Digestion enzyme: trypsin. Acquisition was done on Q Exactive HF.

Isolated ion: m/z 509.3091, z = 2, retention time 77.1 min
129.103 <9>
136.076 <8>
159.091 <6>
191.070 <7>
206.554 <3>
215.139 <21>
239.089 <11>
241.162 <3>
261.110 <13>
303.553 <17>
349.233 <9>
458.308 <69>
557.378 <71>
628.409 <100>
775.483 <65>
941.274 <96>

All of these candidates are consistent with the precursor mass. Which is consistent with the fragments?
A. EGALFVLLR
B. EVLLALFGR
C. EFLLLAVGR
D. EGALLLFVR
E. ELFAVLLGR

E, sequence ELFAVLLGR. The matched b and y ions number 0 for A, 0 for B, 1 for C, 0 for D and 4 for E.

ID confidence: confident
Annotated peaks: a2 (215.139), y4 (458.308), y5 (557.378), y6 (628.409), y7 (775.483)